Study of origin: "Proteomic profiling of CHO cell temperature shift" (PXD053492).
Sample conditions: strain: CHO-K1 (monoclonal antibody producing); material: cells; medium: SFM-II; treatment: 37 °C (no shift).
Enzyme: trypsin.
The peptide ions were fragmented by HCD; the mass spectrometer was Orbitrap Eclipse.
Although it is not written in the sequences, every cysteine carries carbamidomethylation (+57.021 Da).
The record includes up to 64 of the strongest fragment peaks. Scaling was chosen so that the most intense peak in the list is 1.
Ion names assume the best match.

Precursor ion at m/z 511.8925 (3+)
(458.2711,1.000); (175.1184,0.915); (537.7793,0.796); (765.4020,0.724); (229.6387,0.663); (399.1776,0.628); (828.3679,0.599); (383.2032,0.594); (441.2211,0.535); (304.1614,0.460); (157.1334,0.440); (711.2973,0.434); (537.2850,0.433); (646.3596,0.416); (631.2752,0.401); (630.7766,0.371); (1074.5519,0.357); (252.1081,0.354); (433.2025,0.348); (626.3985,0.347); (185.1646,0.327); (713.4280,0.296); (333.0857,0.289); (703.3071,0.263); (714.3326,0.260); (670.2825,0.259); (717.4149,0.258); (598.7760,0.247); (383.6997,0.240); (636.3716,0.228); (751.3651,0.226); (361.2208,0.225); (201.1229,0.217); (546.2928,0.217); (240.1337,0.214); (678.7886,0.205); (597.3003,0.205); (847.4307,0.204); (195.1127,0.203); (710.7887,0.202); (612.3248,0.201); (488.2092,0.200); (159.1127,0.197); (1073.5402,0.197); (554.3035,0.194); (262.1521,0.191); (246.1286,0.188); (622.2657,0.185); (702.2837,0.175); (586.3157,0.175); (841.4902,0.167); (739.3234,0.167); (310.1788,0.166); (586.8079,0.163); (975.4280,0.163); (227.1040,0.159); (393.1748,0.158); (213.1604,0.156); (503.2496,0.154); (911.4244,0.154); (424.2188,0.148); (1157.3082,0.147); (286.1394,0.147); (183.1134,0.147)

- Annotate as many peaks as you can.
  175.1184 -> y1, 304.1614 -> y2, 441.2211 -> y3, 554.3035 -> y4, 714.3326 -> y5, 828.3679 -> y6, 488.2092 -> y7^2+, 630.7766 -> y10^2+, 710.7887 -> y11^2+, 598.7760 -> y10-CH4SO^2+, 622.2657 -> y10-NH3^2+, 678.7886 -> y11-CH4SO^2+, 702.2837 -> y11-NH3^2+, 246.1286 -> a2, 286.1394 -> int(GDL), 333.0857 -> int(CGD), 631.2752 -> y10^2+ 13C

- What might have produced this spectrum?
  {"LCGDLM(ox)NCLHER": "99%"}

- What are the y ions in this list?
  y1, y2, y3, y4, y5, y6, y7, y10 and y11.

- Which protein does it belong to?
  Protein kinase C and casein kinase substrate in neurons 2 (Pacsin2, A0A8C2MPA4), residues 37 to 48; the same sequence is also encoded elsewhere (other genes: 1).